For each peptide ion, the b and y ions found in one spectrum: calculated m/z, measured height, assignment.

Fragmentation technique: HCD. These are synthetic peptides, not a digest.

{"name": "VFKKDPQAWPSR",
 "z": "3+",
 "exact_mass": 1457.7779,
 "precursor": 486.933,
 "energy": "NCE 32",
 "msms": [[175.1190, 14, "y1"], [180.1055, 7, "y3²⁺"], [247.1441, 9, "b2"], [262.1510, 5, "y2"], [273.1452, 2, "y4²⁺"], [309.6841, 3, "b5²⁺"], [359.2037, 100, "y3"], [375.2391, 1, "b3"], [421.2194, 33, "y7²⁺"], [457.7584, 3, "b8²⁺"], [503.3340, 2, "b4"], [542.7803, 18, "y9²⁺"], [545.2831, 40, "y4"], [550.7980, 3, "b9²⁺"], [599.3244, 1, "b10²⁺"], [606.8278, 48, "y10²⁺"], [616.3202, 60, "y5"], [618.3610, 21, "b5"], [680.3621, 24, "y11²⁺"], [744.3787, 12, "y6"], [841.4315, 39, "y7"], [914.5094, 5, "b8"], [956.4584, 11, "y8"], [1084.5535, 6, "y9"]]}

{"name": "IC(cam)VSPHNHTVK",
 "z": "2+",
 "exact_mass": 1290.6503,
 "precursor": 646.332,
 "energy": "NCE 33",
 "msms": [[147.1128, 20, "y1"], [246.1812, 10, "y2"], [274.1220, 100, "b2"], [347.2289, 12, "y3"], [368.1985, 6, "y6²⁺"], [373.1904, 18, "b3"], [416.7249, 14, "y7²⁺"], [460.2408, 18, "y8²⁺"], [473.2216, 8, "b8²⁺"], [484.2878, 8, "y4"], [509.7751, 8, "y9²⁺"], [589.7904, 56, "y10²⁺"], [598.3307, 12, "y5"], [735.3896, 13, "y6"], [832.4424, 72, "y7"], [919.4744, 55, "y8"], [1018.5428, 60, "y9"], [1178.5735, 8, "y10"]]}

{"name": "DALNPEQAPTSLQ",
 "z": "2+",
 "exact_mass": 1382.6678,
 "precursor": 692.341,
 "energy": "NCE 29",
 "msms": [[147.0764, 100, "y1"], [187.0713, 18, "b2"], [260.1605, 29, "y2"], [300.1554, 24, "b3"], [347.1925, 6, "y3"], [414.1983, 22, "b4"], [448.2402, 2, "y4"], [511.2511, 1, "b5"], [545.2930, 55, "y5"], [616.3301, 27, "y6"], [640.2937, 3, "b6"], [744.3887, 3, "y7"], [768.3522, 9, "b7"], [839.3893, 39, "b8"], [970.4840, 27, "y9"], [1037.4899, 2, "b10"], [1084.5270, 2, "y10"], [1124.5219, 6, "b11"], [1237.6060, 4, "b12"]]}

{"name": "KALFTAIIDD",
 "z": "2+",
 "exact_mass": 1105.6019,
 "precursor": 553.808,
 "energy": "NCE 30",
 "msms": [[134.0448, 29, "y1"], [200.1394, 2, "b2"], [249.0717, 93, "y2"], [313.2234, 7, "b3"], [316.6920, 2, "b6²⁺"], [362.1558, 14, "y3"], [373.2340, 3, "b7²⁺"], [460.2918, 8, "b4"], [475.2399, 1, "y4"], [561.3395, 6, "b5"], [632.3766, 47, "b6"], [745.4607, 100, "b7"], [858.5447, 36, "b8"], [973.5717, 9, "b9"]]}

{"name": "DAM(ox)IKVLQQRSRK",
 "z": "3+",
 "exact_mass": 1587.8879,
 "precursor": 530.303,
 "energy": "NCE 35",
 "msms": [[147.1128, 14, "y1"], [187.0713, 19, "b2"], [334.1067, 23, "b3"], [394.2227, 2, "b7²⁺"], [401.7357, 4, "y6²⁺"], [458.2778, 16, "y7²⁺"], [507.8120, 74, "y8²⁺"], [571.8594, 100, "y9²⁺"], [628.4015, 67, "y10²⁺"], [674.3542, 2, "b6"], [701.9192, 13, "y11²⁺"], [721.8984, 2, "b12²⁺"]]}

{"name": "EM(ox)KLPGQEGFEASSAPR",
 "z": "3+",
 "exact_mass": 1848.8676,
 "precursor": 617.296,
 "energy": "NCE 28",
 "msms": [[172.1080, 4, "y3²⁺"], [175.1190, 3, "y1"], [259.1401, 3, "y5²⁺"], [272.1717, 14, "y2"], [277.0853, 6, "b2"], [343.2088, 13, "y3"], [359.1799, 2, "y7²⁺"], [400.7022, 1, "b7²⁺"], [405.1802, 5, "b3"], [430.2408, 30, "y4"], [432.7141, 4, "y8²⁺"], [465.2235, 3, "b8²⁺"], [493.7342, 5, "b9²⁺"], [517.2729, 76, "y5"], [518.2643, 27, "b4"], [525.7462, 1, "y10²⁺"], [567.2684, 6, "b10²⁺"], [588.3100, 100, "y6"], [615.3171, 2, "b5"], [618.2862, 1, "y12²⁺"], [631.7897, 5, "b11²⁺"], [666.8126, 47, "y13²⁺"], [667.3083, 27, "b12²⁺"], [717.3526, 73, "y7"], [723.3546, 4, "y14²⁺"], [787.4021, 9, "y15²⁺"], [800.3971, 3, "b7"], [864.4210, 19, "y8"], [921.4424, 33, "y9"], [929.4397, 3, "b8"], [986.4612, 6, "b9"], [1050.4851, 14, "y10"], [1133.5295, 2, "b10"], [1235.5651, 2, "y12"]]}

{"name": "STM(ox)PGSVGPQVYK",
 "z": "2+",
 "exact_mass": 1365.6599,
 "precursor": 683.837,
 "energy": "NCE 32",
 "msms": [[147.1128, 7, "y1"], [189.0870, 5, "b2"], [310.1761, 17, "y2"], [336.1224, 10, "b3"], [409.2445, 5, "y3"], [516.2797, 12, "y10²⁺"], [589.7974, 9, "y11²⁺"], [634.3559, 12, "y5"], [691.3774, 33, "y6"], [790.4457, 10, "y7"], [877.4778, 8, "y8"], [934.4993, 12, "y9"], [1031.5520, 100, "y10"], [1178.5874, 1, "y11"]]}

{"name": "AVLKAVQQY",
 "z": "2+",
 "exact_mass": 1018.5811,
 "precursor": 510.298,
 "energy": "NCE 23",
 "msms": [[171.1128, 65, "b2"], [182.0812, 54, "y1"], [284.1969, 10, "b3"], [310.1397, 46, "y2"], [355.7316, 23, "b7²⁺"], [412.2918, 8, "b4"], [419.7609, 27, "b8²⁺"], [425.2451, 6, "y7²⁺"], [438.1983, 16, "y3"], [474.7793, 2, "y8²⁺"], [483.3289, 15, "b5"], [537.2667, 3, "y4"], [582.3973, 47, "b6"], [608.3038, 5, "y5"], [710.4559, 100, "b7"], [736.3988, 20, "y6"], [838.5145, 58, "b8"], [849.4828, 68, "y7"]]}

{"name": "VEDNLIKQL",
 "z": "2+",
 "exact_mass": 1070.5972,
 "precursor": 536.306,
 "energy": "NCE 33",
 "msms": [[132.1019, 18, "y1"], [229.1183, 84, "b2"], [260.1605, 43, "y2"], [344.1452, 15, "b3"], [388.2554, 100, "y3"], [458.1881, 10, "b4"], [501.3395, 38, "y4"], [571.2722, 31, "b5"], [614.4236, 9, "y5"], [684.3563, 7, "b6"], [728.4665, 9, "y6"], [812.4512, 3, "b7"], [843.4935, 40, "y7"], [940.5098, 10, "b8"], [972.5360, 24, "y8"]]}